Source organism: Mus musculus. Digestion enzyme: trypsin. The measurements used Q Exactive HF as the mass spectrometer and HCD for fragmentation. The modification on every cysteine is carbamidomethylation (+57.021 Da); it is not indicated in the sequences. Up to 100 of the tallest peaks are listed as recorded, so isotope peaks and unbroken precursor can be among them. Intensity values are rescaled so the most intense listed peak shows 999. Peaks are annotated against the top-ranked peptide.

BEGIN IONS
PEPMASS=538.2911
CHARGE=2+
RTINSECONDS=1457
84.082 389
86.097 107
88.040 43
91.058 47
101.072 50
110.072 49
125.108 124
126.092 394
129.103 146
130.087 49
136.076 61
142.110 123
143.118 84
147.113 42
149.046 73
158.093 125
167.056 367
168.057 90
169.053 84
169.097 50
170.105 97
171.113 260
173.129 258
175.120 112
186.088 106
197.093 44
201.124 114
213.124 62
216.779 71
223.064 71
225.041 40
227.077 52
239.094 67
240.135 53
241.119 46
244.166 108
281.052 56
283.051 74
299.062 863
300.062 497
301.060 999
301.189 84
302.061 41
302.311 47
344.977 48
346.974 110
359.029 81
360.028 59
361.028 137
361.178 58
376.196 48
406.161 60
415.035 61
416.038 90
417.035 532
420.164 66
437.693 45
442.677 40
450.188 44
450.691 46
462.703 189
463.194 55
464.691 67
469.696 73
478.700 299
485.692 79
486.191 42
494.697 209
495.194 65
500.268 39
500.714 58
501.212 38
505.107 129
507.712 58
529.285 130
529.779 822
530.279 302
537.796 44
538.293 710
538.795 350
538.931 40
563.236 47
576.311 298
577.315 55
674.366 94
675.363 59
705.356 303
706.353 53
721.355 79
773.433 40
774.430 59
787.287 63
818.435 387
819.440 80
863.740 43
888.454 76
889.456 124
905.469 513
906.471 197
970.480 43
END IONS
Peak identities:
- Imm-K-NH3, 84.082
- Imm-L/I, 86.097
- a1, 143.118
- y1-NH3, 158.093
- b1, 171.113
- y1, 175.120
- b2-H2O, 240.135
- b2-NH3, 241.119
- y3, 376.196
- b4, 500.268
- precursor-H2O²⁺, 529.285
- precursor-NH3²⁺, 529.779
- precursor-NH3²⁺ 13C, 530.279
- precursor²⁺, 538.293
- precursor²⁺ 13C, 538.795
- y5, 576.311
- y5 13C, 577.315
- y6, 705.356
- y6 13C, 706.353
- y7, 818.435
- y7 13C, 819.440
- y8-NH3, 888.454
- y8, 905.469
- y8 13C, 906.471
Proposed peptide: [Acetyl]-KSLESINSR
Certainty: 0.90
PTMs: acetylation on the N-terminus | Precursor error: +0.7 ppm | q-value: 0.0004 | Protein: Large ribosomal subunit protein eL30 (Rpl30, P62889) | Protein positions: 9-17 | Observed mass: 1074.568 Da | Residues whose order the peaks leave open: S5-I6, N7-S8